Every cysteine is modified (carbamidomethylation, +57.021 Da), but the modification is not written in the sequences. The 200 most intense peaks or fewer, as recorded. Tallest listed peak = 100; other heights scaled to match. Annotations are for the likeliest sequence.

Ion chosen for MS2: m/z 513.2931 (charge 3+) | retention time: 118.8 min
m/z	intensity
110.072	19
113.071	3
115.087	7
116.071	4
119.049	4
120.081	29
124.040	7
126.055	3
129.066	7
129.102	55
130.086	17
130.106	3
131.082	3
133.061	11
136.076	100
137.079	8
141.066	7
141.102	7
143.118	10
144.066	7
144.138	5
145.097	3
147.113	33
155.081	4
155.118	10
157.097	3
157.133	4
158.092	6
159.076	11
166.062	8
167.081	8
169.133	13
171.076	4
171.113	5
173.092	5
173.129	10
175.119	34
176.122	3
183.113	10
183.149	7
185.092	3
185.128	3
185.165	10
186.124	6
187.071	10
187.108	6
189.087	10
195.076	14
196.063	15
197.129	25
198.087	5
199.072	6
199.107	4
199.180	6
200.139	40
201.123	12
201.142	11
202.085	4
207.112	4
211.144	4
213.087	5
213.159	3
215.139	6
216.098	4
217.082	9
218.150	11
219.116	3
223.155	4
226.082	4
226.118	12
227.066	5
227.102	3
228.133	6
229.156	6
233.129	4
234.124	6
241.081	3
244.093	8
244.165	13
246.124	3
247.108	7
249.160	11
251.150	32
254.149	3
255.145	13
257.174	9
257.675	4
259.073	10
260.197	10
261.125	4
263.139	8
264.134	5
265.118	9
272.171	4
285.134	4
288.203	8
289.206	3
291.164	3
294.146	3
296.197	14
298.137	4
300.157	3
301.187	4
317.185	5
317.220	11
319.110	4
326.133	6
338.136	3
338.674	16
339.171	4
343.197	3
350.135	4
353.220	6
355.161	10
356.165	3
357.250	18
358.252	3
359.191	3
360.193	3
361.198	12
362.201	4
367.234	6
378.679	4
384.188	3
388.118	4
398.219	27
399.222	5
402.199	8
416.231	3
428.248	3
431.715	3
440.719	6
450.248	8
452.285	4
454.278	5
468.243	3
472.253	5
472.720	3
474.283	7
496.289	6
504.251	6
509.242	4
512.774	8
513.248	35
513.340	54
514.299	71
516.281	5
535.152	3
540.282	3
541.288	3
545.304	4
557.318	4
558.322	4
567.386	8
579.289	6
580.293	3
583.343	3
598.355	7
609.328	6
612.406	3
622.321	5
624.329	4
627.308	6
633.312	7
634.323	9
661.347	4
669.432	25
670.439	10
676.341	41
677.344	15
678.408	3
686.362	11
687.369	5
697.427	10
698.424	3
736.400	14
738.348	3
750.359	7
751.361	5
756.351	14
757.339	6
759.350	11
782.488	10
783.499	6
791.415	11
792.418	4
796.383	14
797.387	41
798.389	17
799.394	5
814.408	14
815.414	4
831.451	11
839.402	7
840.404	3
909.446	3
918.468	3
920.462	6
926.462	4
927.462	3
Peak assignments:
129.102 y1-H2O
130.086 y1-NH3
130.106 y1-H2O M+1
147.113 y1
186.124 b2
200.139 y2-H2O
201.123 y2-NH3
201.142 y2-H2O M+1
218.150 y2
255.145 b3-H2O
257.174 y5 2+
257.675 y5 2+ M+1
317.220 y3
378.679 b7 2+
384.188 b4-H2O
402.199 b4
612.406 y6
627.308 b6
669.432 y7
670.439 y7 M+1
738.348 b7-H2O
756.351 b7
926.462 b9
927.462 b9 M+1
Possible sequences:
1. GKSEPQELGVPVVAK (0.90)
Elemental formula: C68H116N18O22
Cleavages seen: 10 of 14
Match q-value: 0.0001
Protein: Titin isoform X1 (ttn.1, A0AC58GHJ4)
Order taken from the database: G1-K2, S3-E4, P5-Q6, P11-V12

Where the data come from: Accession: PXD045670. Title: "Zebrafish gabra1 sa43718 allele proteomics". The sample was obtained from Danio rerio. Conditions of this sample: material: whole brain homogenate. Proteolysis was carried out with trypsin. Data acquired on Q Exactive.